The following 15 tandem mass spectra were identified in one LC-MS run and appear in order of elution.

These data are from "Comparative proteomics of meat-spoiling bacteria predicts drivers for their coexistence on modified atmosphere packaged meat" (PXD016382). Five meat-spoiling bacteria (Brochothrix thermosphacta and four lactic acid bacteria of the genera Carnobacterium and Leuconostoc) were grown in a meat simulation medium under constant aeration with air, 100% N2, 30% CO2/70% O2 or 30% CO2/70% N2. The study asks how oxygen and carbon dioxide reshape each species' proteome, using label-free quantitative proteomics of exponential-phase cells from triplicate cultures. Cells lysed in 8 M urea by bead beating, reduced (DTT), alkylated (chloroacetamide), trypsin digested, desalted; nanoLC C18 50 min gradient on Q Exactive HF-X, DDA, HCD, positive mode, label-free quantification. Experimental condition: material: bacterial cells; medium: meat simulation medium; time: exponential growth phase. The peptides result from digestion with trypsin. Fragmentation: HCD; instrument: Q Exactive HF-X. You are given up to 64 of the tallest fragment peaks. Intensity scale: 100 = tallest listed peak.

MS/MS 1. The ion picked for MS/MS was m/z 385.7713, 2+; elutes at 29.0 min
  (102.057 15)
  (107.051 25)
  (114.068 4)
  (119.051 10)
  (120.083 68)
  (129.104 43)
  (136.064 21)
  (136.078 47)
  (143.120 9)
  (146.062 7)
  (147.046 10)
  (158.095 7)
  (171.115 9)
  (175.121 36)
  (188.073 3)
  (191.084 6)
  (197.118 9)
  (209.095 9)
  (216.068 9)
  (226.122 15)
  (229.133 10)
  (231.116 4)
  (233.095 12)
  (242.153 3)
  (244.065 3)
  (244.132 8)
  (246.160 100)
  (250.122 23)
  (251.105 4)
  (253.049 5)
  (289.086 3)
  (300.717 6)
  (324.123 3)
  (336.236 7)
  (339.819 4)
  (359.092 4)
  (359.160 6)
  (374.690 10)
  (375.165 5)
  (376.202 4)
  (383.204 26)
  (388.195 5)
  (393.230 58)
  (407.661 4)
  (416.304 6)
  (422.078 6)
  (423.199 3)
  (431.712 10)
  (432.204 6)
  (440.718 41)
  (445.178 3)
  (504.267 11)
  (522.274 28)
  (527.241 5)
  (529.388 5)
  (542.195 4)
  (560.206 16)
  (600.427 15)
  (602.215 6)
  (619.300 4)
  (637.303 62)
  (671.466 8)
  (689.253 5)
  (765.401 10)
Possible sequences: {"VAAILKR": "90%"}
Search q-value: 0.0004
Annotated peaks: y1 (175.12), y3 (416.30), y4 (529.39), y5 (600.43), y5²⁺ (300.72), y6 (671.47), y6²⁺ (336.24), b2 (171.12), b3 (242.15), y1-NH3 (158.10), a2 (143.12)
Likely also present: NYDKDEFAR [z=3] - y2 (246.16), y3 (393.23), y4 (522.27), y5 (637.30), y6 (765.40)

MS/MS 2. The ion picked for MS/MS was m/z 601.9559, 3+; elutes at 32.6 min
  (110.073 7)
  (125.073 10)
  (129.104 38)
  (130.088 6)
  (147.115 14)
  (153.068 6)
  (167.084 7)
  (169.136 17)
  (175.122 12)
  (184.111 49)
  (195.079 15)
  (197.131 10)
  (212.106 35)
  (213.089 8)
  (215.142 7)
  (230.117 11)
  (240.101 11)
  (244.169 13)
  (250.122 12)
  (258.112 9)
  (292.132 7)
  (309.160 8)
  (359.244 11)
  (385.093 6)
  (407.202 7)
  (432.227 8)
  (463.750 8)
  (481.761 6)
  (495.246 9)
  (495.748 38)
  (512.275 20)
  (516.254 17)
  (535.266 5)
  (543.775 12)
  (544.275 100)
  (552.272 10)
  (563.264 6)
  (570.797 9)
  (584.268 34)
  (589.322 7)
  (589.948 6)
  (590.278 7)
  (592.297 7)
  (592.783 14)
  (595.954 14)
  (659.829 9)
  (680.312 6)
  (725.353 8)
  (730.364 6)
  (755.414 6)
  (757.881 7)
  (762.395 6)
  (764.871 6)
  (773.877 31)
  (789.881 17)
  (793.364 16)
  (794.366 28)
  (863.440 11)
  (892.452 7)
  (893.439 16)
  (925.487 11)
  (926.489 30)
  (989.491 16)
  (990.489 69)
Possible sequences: {"QEPMTSHTLKEDMEK": "90%"}
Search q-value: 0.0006 | Organism: Carnobacterium maltaromaticum
Annotated peaks: y1 (147.12), y3 (407.20), y7 (892.45), y11²⁺ (659.83), y12²⁺ (725.35), y13²⁺ (773.88), y13³⁺ (516.25), b2 (258.11), y1-H2O (129.10), y1-NH3 (130.09), y13-H2O²⁺ (764.87), b2-H2O (240.10), a2 (230.12), p-H2O³⁺ (595.95), imm H (110.07)

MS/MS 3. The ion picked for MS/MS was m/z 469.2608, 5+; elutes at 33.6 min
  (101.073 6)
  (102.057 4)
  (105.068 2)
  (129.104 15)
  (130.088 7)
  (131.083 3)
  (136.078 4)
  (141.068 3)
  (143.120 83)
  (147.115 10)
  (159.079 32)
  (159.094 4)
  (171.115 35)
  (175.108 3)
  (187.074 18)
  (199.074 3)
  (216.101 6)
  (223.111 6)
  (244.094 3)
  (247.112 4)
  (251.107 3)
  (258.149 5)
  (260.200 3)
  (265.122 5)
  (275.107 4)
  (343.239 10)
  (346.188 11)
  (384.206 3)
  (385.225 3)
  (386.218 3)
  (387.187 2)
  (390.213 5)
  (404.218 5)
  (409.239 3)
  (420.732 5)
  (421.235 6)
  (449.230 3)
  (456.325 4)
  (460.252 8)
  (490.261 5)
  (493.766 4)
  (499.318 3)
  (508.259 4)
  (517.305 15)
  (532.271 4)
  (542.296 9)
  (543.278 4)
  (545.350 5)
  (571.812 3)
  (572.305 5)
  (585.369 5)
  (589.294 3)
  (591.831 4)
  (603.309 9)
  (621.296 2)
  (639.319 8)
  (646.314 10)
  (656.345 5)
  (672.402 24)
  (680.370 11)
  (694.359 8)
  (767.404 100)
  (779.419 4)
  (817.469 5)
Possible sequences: {"LKDGEVSKEPVQSQSGYHIIK": "90%"}
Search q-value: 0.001 | Organism: Carnobacterium maltaromaticum
Annotated peaks: y1 (147.12), y2 (260.20), y7 (817.47), y7²⁺ (409.24), b5 (543.28), b9²⁺ (493.77), b10²⁺ (542.30), b11²⁺ (591.83), y1-H2O (129.10), y1-NH3 (130.09), y10-H2O²⁺ (571.81), y10-NH3²⁺ (572.31), b8-NH3²⁺ (420.73), imm Q (101.07), imm E (102.06), imm Y (136.08)

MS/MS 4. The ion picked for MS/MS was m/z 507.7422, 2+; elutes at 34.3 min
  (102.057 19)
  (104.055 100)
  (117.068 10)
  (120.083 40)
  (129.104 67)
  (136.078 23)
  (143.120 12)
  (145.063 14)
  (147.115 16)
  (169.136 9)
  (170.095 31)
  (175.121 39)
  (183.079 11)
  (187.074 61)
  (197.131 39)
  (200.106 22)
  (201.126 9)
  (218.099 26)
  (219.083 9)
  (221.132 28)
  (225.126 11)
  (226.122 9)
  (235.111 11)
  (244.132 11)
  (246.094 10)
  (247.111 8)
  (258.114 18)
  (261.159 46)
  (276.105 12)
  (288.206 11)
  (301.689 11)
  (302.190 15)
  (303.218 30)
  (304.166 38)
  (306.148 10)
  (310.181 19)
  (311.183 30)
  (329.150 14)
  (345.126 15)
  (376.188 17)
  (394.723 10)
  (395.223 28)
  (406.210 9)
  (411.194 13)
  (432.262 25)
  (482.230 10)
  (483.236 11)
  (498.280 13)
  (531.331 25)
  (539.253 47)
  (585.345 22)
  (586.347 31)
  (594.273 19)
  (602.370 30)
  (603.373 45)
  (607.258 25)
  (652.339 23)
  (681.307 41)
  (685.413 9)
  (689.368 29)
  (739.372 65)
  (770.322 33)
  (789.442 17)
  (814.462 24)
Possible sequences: {"SGMSIYDNK": "90%"}
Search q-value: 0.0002 | Organism: Carnobacterium maltaromaticum
Annotated peaks: y1 (147.12), y2 (261.16), y3 (376.19), y4 (539.25), y5 (652.34), y6 (739.37), b2 (145.06), b3 (276.11), y1-H2O (129.10), y2-NH3 (244.13), b4-H2O (345.13), a2 (117.07), imm M (104.06), imm Y (136.08)

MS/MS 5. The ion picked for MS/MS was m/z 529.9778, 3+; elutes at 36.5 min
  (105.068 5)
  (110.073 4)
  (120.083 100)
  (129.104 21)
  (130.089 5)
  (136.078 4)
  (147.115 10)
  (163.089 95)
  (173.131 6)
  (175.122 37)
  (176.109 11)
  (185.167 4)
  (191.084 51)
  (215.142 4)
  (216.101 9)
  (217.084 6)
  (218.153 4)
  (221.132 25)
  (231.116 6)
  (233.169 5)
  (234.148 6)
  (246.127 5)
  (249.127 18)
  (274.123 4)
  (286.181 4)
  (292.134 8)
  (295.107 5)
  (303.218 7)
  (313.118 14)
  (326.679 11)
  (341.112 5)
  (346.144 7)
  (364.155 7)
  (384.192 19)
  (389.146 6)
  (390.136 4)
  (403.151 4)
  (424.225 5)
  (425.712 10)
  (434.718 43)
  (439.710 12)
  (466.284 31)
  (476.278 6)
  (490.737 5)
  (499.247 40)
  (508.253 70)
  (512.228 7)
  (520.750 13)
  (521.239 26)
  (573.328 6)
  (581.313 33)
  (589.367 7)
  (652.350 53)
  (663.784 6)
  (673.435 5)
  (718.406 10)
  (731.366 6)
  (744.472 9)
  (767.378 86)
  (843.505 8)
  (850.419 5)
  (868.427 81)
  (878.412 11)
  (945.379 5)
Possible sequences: {"KVSEAESIAVDKIAK": "90%"}
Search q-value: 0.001 | Organism: Carnobacterium maltaromaticum
Annotated peaks: y1 (147.12), y2 (218.15), y6 (673.44), y7 (744.47), b7 (731.37), y1-H2O (129.10), y1-NH3 (130.09)

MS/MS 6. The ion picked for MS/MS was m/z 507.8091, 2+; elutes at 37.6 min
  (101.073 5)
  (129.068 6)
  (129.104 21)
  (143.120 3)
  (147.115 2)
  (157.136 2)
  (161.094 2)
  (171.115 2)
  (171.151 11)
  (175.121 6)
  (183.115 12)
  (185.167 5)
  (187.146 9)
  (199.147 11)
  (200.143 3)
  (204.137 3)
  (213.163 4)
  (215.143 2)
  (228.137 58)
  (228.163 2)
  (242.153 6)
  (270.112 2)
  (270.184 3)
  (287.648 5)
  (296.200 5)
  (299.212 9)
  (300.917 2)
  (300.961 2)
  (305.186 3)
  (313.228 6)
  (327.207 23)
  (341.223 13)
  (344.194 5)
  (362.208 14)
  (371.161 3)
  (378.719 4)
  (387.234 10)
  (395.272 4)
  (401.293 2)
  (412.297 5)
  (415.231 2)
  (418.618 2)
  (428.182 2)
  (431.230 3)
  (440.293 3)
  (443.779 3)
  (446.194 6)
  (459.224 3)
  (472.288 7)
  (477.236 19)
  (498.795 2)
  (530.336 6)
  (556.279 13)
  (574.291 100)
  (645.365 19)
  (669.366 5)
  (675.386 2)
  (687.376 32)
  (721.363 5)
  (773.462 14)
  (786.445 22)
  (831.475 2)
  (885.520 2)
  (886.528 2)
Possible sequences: {"AGIKDELIR": "99%"}
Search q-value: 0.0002
Annotated peaks: y1 (175.12), y3 (401.29), y4 (530.34), y5 (645.37), y6 (773.46), y6²⁺ (387.23), y7²⁺ (443.78), y8²⁺ (472.29), b2 (129.07), b3 (242.15), y6-NH3²⁺ (378.72), a2 (101.07)

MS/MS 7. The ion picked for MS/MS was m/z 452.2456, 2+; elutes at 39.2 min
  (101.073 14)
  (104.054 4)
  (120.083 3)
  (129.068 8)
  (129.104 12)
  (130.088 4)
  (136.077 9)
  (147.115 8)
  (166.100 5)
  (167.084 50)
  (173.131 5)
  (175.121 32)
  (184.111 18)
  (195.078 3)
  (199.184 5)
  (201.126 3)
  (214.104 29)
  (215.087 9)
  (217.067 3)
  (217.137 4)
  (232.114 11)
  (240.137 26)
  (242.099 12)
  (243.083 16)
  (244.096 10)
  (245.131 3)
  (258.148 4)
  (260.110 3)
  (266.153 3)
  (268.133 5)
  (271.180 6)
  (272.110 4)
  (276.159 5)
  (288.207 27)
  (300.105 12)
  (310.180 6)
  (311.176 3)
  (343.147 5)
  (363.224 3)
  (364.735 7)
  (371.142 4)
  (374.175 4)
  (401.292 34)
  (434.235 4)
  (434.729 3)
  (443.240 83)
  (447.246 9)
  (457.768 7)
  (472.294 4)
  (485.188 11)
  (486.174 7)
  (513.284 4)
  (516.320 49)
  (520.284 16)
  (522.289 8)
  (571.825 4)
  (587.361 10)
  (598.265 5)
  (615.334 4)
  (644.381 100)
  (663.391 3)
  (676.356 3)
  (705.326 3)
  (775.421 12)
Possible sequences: {"QMGADIIR": "85%", "QMGADILR": "10%"}
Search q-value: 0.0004
Annotated peaks (best match): y1 (175.12), y2 (288.21), y3 (401.29), y4 (516.32), y5 (587.36), y6 (644.38), y7 (775.42), b2 (260.11), y2-NH3 (271.18), b2-H2O (242.10), b2-NH3 (243.08), b3-NH3 (300.11), b4-NH3 (371.14), b5-H2O (485.19), b5-NH3 (486.17), a1 (101.07), a2 (232.11), p-H2O²⁺ (443.24), GA internal (129.07), GAD internal (244.10), imm M (104.05)

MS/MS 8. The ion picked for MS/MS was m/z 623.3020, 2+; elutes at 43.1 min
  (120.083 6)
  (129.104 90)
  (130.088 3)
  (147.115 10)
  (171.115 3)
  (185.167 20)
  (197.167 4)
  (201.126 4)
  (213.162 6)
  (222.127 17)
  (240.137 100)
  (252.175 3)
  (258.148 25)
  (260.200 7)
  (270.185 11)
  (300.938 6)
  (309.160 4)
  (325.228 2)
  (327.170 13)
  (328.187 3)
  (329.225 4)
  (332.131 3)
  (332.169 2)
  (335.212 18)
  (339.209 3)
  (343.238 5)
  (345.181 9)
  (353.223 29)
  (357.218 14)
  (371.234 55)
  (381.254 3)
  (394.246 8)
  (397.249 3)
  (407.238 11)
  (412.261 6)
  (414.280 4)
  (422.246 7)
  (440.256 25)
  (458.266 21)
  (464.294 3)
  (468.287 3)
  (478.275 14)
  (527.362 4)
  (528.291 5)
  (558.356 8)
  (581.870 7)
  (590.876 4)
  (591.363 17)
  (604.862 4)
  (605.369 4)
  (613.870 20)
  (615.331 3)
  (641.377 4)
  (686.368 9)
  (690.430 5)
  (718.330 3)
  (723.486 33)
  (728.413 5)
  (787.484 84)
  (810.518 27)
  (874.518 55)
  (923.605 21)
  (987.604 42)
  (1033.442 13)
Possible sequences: {"LVDEAYNYMK": "90%"}
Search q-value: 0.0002
Annotated peaks: y1 (147.12), y5 (718.33), y8 (1033.44), b2 (213.16), b3 (328.19), y1-H2O (129.10), y1-NH3 (130.09), a2 (185.17)
Likely also present: EKLSPVLAM[+15.9949]IK [z=2] - b2 (258.15), y2 (260.20), b3 (371.23), y3 (407.24), b4 (458.27), y4 (478.28), y5 (591.36), y6 (690.43), y7 (787.48), y8 (874.52), y9 (987.60)

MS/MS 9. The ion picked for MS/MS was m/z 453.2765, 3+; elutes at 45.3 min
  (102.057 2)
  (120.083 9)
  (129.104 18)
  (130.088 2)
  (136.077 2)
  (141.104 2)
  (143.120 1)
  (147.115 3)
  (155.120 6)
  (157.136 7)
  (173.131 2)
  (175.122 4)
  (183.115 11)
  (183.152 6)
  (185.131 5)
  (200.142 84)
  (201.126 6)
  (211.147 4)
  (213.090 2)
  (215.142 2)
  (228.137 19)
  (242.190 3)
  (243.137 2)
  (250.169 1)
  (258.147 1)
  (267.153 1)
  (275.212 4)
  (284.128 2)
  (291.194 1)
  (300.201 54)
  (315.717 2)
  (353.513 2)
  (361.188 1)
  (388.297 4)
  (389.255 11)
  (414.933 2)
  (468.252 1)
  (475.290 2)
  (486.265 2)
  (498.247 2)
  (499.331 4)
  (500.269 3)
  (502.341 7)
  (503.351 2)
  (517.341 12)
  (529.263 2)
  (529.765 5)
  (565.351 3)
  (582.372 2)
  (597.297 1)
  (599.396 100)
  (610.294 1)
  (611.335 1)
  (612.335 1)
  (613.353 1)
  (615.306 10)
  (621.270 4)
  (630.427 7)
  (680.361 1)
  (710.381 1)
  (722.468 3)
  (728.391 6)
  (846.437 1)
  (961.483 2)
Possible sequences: {"DLKEEIIELKK": "90%"}
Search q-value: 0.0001 | Organism: Carnobacterium maltaromaticum
Annotated peaks: y1 (147.12), y2 (275.21), y3 (388.30), y4 (517.34), y5 (630.43), y5²⁺ (315.72), y9²⁺ (565.35), y10³⁺ (414.93), b4 (486.27), b5 (615.31), b6 (728.39), y1-H2O (129.10), y1-NH3 (130.09), y4-H2O (499.33), y4-H2O²⁺ (250.17), b4-H2O (468.25), b5-H2O (597.30), b6-H2O (710.38), a2 (201.13), imm E (102.06)

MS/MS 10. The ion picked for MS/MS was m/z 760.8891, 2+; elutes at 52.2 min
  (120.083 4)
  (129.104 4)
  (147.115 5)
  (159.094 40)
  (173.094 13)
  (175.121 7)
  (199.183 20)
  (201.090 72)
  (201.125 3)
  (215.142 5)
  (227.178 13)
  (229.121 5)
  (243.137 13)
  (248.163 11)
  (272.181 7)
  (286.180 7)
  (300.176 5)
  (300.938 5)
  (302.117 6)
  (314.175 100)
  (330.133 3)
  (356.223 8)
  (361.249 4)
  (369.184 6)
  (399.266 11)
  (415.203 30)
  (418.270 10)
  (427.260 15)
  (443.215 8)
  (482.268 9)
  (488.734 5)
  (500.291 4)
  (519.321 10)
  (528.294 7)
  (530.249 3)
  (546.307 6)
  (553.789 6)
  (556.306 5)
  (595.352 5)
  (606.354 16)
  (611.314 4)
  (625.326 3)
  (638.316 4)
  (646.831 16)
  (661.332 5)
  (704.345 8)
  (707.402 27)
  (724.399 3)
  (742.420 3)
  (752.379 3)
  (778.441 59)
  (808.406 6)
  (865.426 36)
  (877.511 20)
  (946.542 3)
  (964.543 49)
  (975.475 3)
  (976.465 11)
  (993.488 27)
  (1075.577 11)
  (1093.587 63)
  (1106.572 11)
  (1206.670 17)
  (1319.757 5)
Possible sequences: {"IDWLQGFDENKR": "99%"}
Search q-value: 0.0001 | Organism: Carnobacterium maltaromaticum
Annotated peaks: y1 (175.12), y4 (546.31), y5 (661.33), y6 (808.41), y7 (865.43), y8 (993.49), y9 (1106.57), y9²⁺ (553.79), y10²⁺ (646.83), y11²⁺ (704.35), b2 (229.12), b3 (415.20), b8 (975.48), y4-H2O (528.29), y8-NH3 (976.47), y8-NH3²⁺ (488.73), y10-NH3²⁺ (638.32), a2 (201.13), p-NH3²⁺ (752.38), imm F (120.08), imm W (159.09)
Likely also present: AELIESVATSTGLTK [z=2] - y1 (147.12), b2 (201.09), y2 (248.16), b3 (314.18), y3 (361.25), y4 (418.27), b4 (427.26), y5 (519.32), b5 (556.31), y6 (606.35), y7 (707.40), y8 (778.44), y9 (877.51), y10 (964.54), y11 (1093.59), y12 (1206.67), y13 (1319.76)

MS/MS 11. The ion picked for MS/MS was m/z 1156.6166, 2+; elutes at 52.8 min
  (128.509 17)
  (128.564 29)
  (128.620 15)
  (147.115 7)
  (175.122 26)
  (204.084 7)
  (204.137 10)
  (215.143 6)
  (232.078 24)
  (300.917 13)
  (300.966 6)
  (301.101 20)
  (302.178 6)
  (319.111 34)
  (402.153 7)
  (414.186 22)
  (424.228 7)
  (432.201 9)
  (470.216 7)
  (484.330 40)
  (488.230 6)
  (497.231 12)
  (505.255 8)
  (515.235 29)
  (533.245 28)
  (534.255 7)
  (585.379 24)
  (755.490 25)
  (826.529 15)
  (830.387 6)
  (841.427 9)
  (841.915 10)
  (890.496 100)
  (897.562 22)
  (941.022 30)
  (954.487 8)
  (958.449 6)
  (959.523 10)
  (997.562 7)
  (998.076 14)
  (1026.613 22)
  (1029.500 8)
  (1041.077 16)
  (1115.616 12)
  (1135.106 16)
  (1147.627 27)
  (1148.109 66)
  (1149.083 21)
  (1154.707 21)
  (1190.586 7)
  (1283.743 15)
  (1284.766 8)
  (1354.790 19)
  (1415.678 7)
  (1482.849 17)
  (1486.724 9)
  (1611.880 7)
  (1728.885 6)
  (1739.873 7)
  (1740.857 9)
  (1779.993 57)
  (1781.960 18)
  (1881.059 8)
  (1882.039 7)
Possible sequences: {"C[+57.0215]ASLTPAEQAEKEAAGLTPVIR": "99%"}
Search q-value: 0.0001 | Organism: Carnobacterium maltaromaticum
Annotated peaks: y1 (175.12), y4 (484.33), y5 (585.38), y7 (755.49), y8 (826.53), y9 (897.56), y10 (1026.61), y11 (1154.71), y12 (1283.74), y13 (1354.79), y14 (1482.85), y15 (1611.88), y17 (1779.99), y17²⁺ (890.50), y18 (1881.06), y18²⁺ (941.02), y19²⁺ (997.56), y20²⁺ (1041.08), b2 (232.08), b3 (319.11), b4 (432.20), b5 (533.25), b8 (830.39), b9 (958.45), b13 (1415.68), b14 (1486.72), b3-H2O (301.10), b4-H2O (414.19), b5-H2O (515.24), b19-H2O²⁺ (954.49), a2 (204.08), a5 (505.26), p-NH3²⁺ (1148.11), LT internal (215.14), SLT internal (302.18)

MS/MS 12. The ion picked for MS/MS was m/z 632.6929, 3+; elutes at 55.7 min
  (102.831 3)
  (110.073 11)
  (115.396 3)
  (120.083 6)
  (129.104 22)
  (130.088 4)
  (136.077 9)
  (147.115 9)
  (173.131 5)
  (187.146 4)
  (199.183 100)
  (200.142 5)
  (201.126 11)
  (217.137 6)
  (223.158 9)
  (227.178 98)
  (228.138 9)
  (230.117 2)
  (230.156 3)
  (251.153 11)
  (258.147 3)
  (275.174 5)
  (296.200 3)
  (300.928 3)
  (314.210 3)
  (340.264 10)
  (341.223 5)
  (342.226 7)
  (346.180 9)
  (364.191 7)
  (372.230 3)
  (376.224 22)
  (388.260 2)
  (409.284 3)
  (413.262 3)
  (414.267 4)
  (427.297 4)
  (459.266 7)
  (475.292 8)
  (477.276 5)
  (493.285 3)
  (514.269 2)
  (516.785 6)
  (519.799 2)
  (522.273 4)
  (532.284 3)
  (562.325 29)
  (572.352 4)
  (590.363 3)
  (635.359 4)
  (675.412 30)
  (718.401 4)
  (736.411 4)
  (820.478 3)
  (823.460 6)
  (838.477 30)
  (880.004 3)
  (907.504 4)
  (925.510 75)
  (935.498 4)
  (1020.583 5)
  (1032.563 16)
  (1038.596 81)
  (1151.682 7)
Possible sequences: {"HLGVDLTKPDFWVAGIK": "90%"}
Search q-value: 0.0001 | Organism: Carnobacterium maltaromaticum
Annotated peaks: y1 (147.12), y4 (388.26), y7 (820.48), y9 (1032.56), y9²⁺ (516.79), y15²⁺ (823.46), y16²⁺ (880.00), b2 (251.15), b5 (522.27), b6 (635.36), b7 (736.41), y1-H2O (129.10), y1-NH3 (130.09), b7-H2O (718.40), a2 (223.16), imm H (110.07), imm F (120.08)
Likely also present: LLLSYLSVTQK [z=2] - b2 (227.18), y2 (275.17), b3 (340.26), y3 (376.22), b4 (427.30), y4 (475.29), y5 (562.33), b5 (590.36), y6 (675.41), y7 (838.48), y8 (925.51), y9 (1038.60), y10 (1151.68)

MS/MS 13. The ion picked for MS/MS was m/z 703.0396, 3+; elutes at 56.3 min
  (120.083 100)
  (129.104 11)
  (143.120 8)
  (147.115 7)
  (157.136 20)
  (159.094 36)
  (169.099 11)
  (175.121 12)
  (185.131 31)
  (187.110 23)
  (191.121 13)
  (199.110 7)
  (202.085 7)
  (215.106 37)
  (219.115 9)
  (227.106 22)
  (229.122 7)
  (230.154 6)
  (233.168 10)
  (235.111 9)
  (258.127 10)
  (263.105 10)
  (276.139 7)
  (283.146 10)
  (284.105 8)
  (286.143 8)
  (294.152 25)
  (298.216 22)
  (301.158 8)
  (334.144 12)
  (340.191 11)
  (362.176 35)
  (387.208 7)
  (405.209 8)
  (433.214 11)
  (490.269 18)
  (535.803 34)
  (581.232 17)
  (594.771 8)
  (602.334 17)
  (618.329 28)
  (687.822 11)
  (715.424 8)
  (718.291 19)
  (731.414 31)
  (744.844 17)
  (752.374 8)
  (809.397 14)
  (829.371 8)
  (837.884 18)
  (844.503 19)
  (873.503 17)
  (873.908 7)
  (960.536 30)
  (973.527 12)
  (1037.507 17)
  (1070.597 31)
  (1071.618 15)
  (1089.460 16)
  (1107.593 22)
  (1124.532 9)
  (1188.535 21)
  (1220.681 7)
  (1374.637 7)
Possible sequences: {"M[+15.9949]KFSELGLDPELLQSVER": "99%"}
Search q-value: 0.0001 | Organism: Carnobacterium maltaromaticum
Annotated peaks: y1 (175.12), y4 (490.27), y5 (618.33), y6 (731.41), y7 (844.50), y9 (1070.60), y9²⁺ (535.80), b2 (276.14), b6 (752.37), b7 (809.40), b9 (1037.51), y5-NH3²⁺ (301.16), GLD internal (286.14), PEL internal (340.19), imm F (120.08)
Likely also present: VDFAWNSVVEEIHGDDM[+15.9949]K [z=3] - y1 (147.12), b2 (215.11), y2 (294.15), b3 (362.18), b4 (433.21), y5 (581.23), y6 (718.29), y9 (1089.46), y10 (1188.54), y12 (1374.64)

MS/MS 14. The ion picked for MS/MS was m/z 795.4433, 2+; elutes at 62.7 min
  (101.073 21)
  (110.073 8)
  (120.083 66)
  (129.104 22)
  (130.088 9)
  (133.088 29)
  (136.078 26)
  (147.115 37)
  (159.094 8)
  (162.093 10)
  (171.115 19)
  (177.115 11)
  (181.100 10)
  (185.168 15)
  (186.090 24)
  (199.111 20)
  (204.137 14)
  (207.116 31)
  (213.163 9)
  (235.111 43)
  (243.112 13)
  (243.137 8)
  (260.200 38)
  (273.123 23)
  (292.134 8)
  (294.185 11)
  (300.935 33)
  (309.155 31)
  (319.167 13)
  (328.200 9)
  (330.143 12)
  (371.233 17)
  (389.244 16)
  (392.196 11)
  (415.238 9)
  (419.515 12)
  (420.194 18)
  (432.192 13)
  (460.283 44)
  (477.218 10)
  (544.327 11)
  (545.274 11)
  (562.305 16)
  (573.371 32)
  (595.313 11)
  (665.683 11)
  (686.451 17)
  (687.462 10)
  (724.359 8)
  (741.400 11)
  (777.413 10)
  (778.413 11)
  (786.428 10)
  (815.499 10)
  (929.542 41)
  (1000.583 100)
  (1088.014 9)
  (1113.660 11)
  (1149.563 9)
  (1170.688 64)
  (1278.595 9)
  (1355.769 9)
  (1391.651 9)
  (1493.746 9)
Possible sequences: {"FSGQGIANEILAEIK": "99%"}
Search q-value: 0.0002 | Organism: Carnobacterium maltaromaticum
Annotated peaks: y1 (147.12), y2 (260.20), y3 (389.24), y4 (460.28), y5 (573.37), y6 (686.45), y7 (815.50), y8 (929.54), y9 (1000.58), y10 (1113.66), y11 (1170.69), y13 (1355.77), b2 (235.11), b3 (292.13), b4 (420.19), b5 (477.22), y1-H2O (129.10), y1-NH3 (130.09), y3-H2O (371.23), a2 (207.12), a4 (392.20), p-H2O²⁺ (786.43), GI internal (171.12), GQ internal (186.09), GQG internal (243.11), EI internal (243.14), SGQ internal (273.12), SGQG internal (330.14), imm Q (101.07), imm F (120.08)

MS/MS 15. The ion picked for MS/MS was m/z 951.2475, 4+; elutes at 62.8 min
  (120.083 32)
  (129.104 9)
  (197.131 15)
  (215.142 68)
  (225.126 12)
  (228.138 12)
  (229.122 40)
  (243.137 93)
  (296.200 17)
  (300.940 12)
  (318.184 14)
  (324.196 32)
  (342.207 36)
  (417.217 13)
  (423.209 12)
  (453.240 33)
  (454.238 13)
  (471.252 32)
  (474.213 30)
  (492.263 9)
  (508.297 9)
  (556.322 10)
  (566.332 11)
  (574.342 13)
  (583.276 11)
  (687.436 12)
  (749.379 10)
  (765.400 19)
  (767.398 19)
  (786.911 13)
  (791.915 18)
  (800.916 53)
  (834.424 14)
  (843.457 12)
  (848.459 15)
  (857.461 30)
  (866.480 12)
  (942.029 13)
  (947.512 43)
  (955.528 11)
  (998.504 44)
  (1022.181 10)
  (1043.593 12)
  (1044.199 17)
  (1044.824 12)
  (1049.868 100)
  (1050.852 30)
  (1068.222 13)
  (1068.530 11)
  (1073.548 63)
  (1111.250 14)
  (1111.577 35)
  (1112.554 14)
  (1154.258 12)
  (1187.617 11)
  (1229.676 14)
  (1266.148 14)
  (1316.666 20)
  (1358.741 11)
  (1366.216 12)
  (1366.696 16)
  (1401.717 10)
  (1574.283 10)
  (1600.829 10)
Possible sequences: {"ELVEIAPTFAVTGNHDLNSGHLQEWENILTAAGVR": "90%"}
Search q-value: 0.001 | Organism: Carnobacterium maltaromaticum
Annotated peaks: y6 (574.34), y10 (1043.59), y11 (1229.68), y12 (1358.74), y23²⁺ (1266.15), y24²⁺ (1316.67), y25²⁺ (1366.22), y26²⁺ (1401.72), y29²⁺ (1574.28), y29³⁺ (1049.87), y30³⁺ (1073.55), y31³⁺ (1111.25), y32³⁺ (1154.26), b2 (243.14), b3 (342.21), b4 (471.25), y6-H2O (556.32), y14-NH3²⁺ (791.92), y30-H2O²⁺ (1600.83), b2-H2O (225.13), b3-H2O (324.20), b4-H2O (453.24), b5-H2O (566.33), a2 (215.14), LN internal (228.14), VE internal (229.12), FAV internal (318.18), APTF internal (417.22), imm F (120.08), y31³⁺ 13C (1111.58)